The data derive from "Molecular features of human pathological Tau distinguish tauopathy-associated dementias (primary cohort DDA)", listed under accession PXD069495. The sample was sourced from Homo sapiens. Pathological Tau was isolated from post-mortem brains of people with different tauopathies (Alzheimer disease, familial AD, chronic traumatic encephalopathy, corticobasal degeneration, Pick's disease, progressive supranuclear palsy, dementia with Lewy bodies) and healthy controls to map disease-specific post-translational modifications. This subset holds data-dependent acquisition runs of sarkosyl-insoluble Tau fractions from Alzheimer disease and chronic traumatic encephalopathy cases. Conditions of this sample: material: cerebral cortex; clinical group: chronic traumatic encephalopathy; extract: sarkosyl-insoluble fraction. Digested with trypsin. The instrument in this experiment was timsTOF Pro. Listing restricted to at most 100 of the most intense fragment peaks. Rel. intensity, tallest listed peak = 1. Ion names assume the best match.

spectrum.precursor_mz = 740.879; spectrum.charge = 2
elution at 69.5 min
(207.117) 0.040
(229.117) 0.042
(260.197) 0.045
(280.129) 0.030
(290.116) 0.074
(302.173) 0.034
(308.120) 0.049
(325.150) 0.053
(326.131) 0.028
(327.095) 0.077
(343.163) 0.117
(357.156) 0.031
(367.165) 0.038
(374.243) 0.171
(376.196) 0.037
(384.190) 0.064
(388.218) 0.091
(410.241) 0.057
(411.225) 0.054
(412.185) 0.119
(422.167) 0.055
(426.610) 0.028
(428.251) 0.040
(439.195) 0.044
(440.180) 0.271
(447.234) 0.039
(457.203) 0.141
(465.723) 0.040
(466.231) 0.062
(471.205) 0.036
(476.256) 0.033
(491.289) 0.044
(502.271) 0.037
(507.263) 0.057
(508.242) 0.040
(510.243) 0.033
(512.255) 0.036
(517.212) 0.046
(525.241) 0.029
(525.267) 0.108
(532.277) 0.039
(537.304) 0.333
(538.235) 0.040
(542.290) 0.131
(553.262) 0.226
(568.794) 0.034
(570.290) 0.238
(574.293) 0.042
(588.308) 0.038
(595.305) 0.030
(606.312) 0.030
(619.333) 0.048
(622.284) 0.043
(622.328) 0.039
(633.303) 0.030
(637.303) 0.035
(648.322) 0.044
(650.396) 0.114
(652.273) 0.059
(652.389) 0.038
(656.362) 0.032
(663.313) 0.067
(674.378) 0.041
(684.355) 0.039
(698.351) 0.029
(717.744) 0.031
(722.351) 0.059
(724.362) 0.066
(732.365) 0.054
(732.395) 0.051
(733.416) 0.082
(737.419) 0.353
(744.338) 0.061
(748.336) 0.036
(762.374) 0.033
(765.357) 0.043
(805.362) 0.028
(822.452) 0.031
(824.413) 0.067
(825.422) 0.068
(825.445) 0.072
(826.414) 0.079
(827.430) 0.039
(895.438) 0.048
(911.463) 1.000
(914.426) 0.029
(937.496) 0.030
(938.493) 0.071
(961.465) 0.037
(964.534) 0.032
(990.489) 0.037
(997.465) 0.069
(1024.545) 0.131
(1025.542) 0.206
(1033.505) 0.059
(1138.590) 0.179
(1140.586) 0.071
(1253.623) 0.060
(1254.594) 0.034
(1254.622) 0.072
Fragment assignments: {"y2": 260.197, "y3": 374.243, "y4": 537.304, "y5": 650.396, "y6": 737.419, "y7": 911.463, "y8": 1024.545, "y9": 1138.590, "y10": 1253.623, "b4": 343.163, "b5": 457.203, "b6": 570.290, "b7": 744.338, "y7-H2O++": 447.234, "b4-H2O": 325.150, "b5-H2O": 439.195, "b5-NH3": 440.180, "b6-NH3": 553.262, "prec-NH3++": 732.365, "int LD": 229.117, "int DNIC(pam)": 517.212, "int C(pam)SIY": 538.235, "y10 M+1": 1254.622}
Candidate: GGLDNIC(pam)SIYNLK 0.99
Calculated mass: 1479.7392 Da
Termini: one end was not made by the enzyme
Order not fixed by the main ion series: G1-L3, L12-K13